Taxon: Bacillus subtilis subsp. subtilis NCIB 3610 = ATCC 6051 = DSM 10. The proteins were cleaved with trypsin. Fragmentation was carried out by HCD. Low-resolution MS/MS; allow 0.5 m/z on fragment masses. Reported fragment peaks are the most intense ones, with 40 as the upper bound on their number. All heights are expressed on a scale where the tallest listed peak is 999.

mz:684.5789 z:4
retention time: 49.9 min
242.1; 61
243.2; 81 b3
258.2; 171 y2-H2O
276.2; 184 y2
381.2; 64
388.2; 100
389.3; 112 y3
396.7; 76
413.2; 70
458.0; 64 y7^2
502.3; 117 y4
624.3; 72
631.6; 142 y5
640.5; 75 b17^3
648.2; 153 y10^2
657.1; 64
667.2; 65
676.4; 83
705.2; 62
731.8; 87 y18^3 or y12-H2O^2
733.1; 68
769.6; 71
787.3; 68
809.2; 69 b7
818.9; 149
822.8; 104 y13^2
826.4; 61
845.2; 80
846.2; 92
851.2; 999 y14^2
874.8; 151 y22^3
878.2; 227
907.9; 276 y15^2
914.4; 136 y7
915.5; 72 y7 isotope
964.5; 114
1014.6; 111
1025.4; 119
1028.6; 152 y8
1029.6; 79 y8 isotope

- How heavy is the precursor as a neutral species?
  Multiplying (m/z − 1.00728) by 4 gives a neutral mass of 2734.286 Da.

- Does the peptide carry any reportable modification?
  No.

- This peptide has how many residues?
  The peptide has 23 residues.

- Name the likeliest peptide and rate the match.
  - NAGWNHEIIGYADHENPWELIEK (prob. 99%)

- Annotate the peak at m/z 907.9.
  Identity of m/z 907.9: y15^2 - the last 15 residues (IGYADHENPWELIEK), charge 2+.

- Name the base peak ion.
  At m/z 851.2 the ion is y14^2, which denotes the last 14 residues (GYADHENPWELIEK), charge 2+.

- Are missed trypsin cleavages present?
  None.